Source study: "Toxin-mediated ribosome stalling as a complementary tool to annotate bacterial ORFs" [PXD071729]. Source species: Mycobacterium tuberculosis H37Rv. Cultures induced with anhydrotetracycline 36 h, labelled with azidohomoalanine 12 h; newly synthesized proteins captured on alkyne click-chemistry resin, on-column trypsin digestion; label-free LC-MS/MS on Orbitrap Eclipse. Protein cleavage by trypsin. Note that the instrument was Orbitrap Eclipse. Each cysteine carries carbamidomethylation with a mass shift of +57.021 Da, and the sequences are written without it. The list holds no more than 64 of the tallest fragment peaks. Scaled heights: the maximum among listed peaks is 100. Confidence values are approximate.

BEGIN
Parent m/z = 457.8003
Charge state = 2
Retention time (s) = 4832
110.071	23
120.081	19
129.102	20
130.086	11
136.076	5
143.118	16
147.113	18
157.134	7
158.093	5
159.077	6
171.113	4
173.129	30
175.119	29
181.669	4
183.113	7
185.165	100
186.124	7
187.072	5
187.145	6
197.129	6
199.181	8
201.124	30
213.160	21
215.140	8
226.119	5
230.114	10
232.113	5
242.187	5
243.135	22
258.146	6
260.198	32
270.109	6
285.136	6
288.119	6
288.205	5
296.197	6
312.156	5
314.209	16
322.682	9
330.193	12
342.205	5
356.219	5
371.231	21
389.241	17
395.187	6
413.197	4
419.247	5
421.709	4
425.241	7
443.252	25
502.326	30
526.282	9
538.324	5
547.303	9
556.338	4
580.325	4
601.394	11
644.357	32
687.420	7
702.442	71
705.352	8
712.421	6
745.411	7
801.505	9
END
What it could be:
1. LVTVIELK (almost certain)
Mods: none | Theoretical neutral mass: 913.5848 Da | Precursor mass error: +1.3 ppm | Backbone bonds with an ion: 7 of 7 | Source protein: Putative fatty-acid--CoA ligase FadD21 (fadD21, P9WQ49) | Position in protein: 501-508 | Measured neutral mass: 913.586 Da | Order taken from the database: none
Interpreted peaks: y1 +K 147.113; y2 +L 260.198; y3 +E 389.241; y4 +I 502.326; y5 +V 601.394; y6 +T 702.442; y7 +V 801.505; b2 +LV 213.160; b3 +T 314.209; y1-H2O 129.102; y1-NH3 130.086; y2-H2O 242.187; y3-H2O 371.231; b3-H2O 296.197; a2 185.165; VT-CO internal 173.129; VT-H2O internal 183.113; VT internal 201.124; IE-CO internal 215.140; IE internal 243.135; VIE internal 342.205; IEL internal 356.219; TVIE internal 443.252
Further peaks fit a co-eluting peptide: ADTIQVTPQMLR, charge 3, m/z 458.25; its peaks: y1 175.119; b2 187.072; b3 288.119; y2 288.205; y3 419.247; y4 547.303; y5 644.357